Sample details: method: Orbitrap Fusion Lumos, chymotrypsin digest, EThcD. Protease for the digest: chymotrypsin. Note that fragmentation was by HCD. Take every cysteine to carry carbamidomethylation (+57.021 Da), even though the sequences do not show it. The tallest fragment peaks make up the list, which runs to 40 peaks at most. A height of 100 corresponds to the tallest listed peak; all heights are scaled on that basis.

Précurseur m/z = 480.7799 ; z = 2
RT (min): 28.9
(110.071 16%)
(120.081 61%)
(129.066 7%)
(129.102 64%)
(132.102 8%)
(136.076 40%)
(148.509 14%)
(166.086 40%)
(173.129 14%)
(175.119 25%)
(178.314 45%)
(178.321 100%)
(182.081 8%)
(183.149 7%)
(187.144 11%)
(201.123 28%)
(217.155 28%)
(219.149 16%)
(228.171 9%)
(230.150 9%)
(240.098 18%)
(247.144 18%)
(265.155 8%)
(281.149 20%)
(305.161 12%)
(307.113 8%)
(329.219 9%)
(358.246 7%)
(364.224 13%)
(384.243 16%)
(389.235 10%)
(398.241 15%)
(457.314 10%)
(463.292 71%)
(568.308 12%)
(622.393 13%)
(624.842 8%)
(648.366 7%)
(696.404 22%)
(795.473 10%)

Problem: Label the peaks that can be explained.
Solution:
immonium F	120.081
y(1)	166.086
b(2)	240.098
y(2)-H2O	247.144
y(2)	265.155
int. VKT	329.219
int. KTK	358.246
b(7)-H2O++	389.235
b(7)++	398.241
int. VKTK	457.314
b(5)	568.308
y(5)	622.393
b(6)	696.404
b(7)	795.473

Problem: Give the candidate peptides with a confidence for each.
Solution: [-17.0265]-QQVKTKVF
Conf.: 0.99

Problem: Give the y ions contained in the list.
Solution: y1, y2 and y5.

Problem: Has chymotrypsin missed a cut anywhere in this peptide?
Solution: Zero missed sites.